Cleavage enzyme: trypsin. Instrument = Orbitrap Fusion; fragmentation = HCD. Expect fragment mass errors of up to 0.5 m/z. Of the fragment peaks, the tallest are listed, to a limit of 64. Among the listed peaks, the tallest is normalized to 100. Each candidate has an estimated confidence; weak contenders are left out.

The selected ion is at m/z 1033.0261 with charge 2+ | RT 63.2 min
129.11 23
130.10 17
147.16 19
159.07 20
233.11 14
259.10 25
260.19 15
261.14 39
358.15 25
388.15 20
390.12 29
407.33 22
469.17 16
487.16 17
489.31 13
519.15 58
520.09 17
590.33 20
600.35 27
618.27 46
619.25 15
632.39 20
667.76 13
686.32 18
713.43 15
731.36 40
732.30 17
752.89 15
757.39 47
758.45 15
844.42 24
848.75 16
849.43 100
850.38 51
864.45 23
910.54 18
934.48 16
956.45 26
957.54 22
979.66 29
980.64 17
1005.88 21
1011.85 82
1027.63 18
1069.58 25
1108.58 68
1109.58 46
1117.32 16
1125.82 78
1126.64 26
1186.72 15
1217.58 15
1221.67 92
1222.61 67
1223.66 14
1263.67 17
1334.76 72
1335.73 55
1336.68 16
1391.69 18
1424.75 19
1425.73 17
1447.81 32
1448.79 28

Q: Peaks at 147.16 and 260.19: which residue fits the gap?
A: Gap of 113.03 observed, consistent with residue mass 113.08 for leucine or isoleucine (L/I).

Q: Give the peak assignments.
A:
147.16 y1 +K
260.19 y2 +I
407.33 y3 +F
864.45 y7
979.66 y8 +D
1108.58 y9 +E
1221.67 y10 +L
1334.76 y11 +L
1447.81 y12 +L
261.14 b2 +ME
390.12 b3 +E
519.15 b4 +E
618.27 b5 +V
731.36 b6 +L
844.42 b7 +L
957.54 b8 +L
129.11 y1-18
600.35 b5-18
713.43 b6-18
233.11 a2
590.33 a5
520.09 b4+i
619.25 b5+i
732.30 b6+i
980.64 y8+i
1109.58 y9+i
1222.61 y10+i
1335.73 y11+i
1448.79 y12+i

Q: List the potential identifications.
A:
1. MEEEVLLLEDQNSKFIK (confidence 0.99)

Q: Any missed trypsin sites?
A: The chain stayed uncut after K14, which makes 1.

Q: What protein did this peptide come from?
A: Myosin-10 (Myh10, Q61879), residues 983 to 999.

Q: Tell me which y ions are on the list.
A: y1, y2, y3, y7, y8, y9, y10, y11 and y12.

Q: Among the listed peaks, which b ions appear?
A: b2, b3, b4, b5, b6, b7 and b8.